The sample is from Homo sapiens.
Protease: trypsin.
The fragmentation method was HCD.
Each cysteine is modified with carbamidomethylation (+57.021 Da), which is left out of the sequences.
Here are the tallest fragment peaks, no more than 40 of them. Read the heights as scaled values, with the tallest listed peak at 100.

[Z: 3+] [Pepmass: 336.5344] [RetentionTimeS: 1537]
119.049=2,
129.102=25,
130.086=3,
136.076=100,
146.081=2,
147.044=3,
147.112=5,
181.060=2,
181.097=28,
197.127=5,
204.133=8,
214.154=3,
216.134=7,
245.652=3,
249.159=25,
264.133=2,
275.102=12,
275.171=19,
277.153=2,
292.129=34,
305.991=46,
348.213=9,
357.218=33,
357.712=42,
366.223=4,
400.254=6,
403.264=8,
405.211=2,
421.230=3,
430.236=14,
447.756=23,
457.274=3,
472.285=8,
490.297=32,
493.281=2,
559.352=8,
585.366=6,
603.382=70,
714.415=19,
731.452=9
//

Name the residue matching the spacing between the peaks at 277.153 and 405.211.
The gap amounts to 128.058; the matching residue is glutamine (Q) at residue mass 128.059.

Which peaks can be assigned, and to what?
147.112 y1; 204.133 y2; 275.171 y3; 403.264 y4; 490.297 y5; 245.652 y5^2; 603.382 y6; 366.223 y7^2; 447.756 y8^2; 277.153 b2; 405.211 b3; 129.102 y1-H2O; 130.086 y1-NH3; 472.285 y5-H2O; 585.366 y6-H2O; 714.415 y7-NH3; 357.218 y7-H2O^2; 357.712 y7-NH3^2; 249.159 a2; 216.134 int. SK; 264.133 int. YQ-CO; 292.129 int. YQ; 400.254 int. LSKA; 457.274 int. QLSK; 136.076 Imm-Y

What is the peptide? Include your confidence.
LYQLSKAGK
P(correct): 0.99
Other contenders: nothing close

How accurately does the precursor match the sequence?
Theory gives m/z 336.5343; the error is then +0.2 ppm.